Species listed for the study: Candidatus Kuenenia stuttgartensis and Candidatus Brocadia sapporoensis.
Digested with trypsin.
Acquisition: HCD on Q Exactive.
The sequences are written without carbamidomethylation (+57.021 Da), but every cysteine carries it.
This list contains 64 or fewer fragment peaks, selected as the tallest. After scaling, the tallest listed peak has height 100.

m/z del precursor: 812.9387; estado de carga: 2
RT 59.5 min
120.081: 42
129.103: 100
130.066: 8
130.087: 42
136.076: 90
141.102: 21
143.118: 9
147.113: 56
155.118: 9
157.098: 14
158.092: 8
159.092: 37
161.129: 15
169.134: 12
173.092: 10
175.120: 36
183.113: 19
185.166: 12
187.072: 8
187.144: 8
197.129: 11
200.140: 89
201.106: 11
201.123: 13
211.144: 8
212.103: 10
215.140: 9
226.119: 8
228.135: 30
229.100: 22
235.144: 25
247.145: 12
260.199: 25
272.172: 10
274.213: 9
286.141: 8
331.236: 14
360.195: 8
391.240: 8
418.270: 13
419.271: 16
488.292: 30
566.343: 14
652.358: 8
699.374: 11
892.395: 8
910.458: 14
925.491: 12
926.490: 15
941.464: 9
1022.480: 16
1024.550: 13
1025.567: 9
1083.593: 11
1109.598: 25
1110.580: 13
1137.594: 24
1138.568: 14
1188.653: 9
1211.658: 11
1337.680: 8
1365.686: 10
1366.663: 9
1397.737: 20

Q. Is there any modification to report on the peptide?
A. No, there is none to report.

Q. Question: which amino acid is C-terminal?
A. Lysine, written K.

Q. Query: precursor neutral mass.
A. 1623.863 Da, found by subtracting 1.00728 from the m/z and multiplying the difference by 2.

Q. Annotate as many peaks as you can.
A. 129.103 (y1-H2O), 130.087 (y1-NH3), 147.113 (y1), 159.092 (imm(W)), 200.140 (a2), 228.135 (b2), 260.199 (y2), 391.240 (y3), 488.292 (y4), 699.374 (y11++), 941.464 (b7), 1083.593 (y9), 1137.594 (b9), 1211.658 (y10), 1337.680 (a11), 1365.686 (b11), 1397.737 (y11)

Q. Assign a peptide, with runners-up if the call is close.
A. NIWQNERPVPMIK
Confidence: very high

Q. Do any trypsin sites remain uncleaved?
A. Zero missed sites.